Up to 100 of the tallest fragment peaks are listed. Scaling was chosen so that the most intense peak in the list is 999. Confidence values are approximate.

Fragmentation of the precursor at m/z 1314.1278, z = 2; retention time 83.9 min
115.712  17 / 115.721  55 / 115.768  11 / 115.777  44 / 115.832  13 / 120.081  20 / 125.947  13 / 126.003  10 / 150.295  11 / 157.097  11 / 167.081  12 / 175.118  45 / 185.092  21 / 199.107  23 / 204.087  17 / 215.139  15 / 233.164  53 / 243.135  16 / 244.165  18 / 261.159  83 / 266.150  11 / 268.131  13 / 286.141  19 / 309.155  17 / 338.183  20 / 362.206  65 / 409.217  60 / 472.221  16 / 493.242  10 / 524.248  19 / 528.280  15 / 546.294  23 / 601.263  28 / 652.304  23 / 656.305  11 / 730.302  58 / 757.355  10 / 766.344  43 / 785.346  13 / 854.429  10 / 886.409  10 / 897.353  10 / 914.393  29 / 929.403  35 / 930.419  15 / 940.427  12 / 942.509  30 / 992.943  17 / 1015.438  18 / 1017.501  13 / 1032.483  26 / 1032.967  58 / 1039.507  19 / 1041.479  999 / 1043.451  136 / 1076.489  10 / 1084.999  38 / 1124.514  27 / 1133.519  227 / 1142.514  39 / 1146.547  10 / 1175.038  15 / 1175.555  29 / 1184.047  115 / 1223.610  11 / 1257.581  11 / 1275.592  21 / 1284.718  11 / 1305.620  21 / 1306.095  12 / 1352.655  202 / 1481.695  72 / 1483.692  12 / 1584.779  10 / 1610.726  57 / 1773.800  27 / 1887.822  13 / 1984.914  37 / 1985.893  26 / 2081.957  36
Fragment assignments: {"175.118": "y1 +R", "338.183": "y2 +Y", "409.217": "y3 +A", "524.248": "y4 +D", "652.304": "y5 +Q", "766.344": "y6 +N", "929.403": "y7 +Y", "1043.451": "y8 +N", "1142.514": "y9 +V", "1352.655": "y11 +PL", "1481.695": "y12 +E", "1610.726": "y13 +E", "1773.800": "y14 +Y", "1887.822": "y15 +N", "1984.914": "y16 +P", "992.943": "y16(2+)", "2081.957": "y17 +P", "1041.479": "y17(2+)", "1084.999": "y18(2+) +S", "1133.519": "y19(2+) +P", "1184.047": "y20(2+) +T", "261.159": "b2 +FI", "362.206": "b3 +T", "546.294": "b5 +PS", "854.429": "b8 +PPN", "1017.501": "b9 +Y", "1146.547": "b10 +E", "1275.592": "b11 +E", "1584.779": "b14 +PLV", "1124.514": "y9-18", "1032.483": "y17-18(2+)", "1032.967": "y17-17(2+)", "1076.489": "y18-17(2+)", "1175.038": "y20-18(2+)", "1175.555": "y20-17(2+)", "528.280": "b5-18", "1257.581": "b11-18", "233.164": "a2", "1305.620": "precursor-17(2+)", "157.097": "internal-PS-28", "167.081": "internal-PS-18", "185.092": "internal-PS", "199.107": "internal-TP", "215.139": "internal-IT", "268.131": "internal-TPS-18", "286.141": "internal-TPS", "309.155": "internal-PPN", "472.221": "internal-PPNY", "493.242": "internal-PSPPN", "601.263": "internal-PPNYE", "656.305": "internal-PSPPNY", "730.302": "internal-PPNYEE", "120.081": "imm. F"}
Call: FITPSPPNYEEPLVNYNQDAYR 99%
Modified residues: none
Theoretical neutral mass: 2626.2340 Da
Precursor error: +2.7 ppm
Explained intensity: 87%
Observed mass: 2626.241 Da

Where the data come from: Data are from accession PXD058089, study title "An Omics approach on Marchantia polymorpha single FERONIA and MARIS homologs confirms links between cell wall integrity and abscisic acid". The sample originates from Marchantia polymorpha. Experimental condition: run type: fraction series; material: thallus with rhizoids; pooled conditions: Tak-1, Tak-2, Mpfer-1, Mpmri-1; extract: strong cation exchange fractionation; fraction: SCX fraction 6. Cleavage enzyme: trypsin. Spectra from Q Exactive Plus, fragmentation method HCD.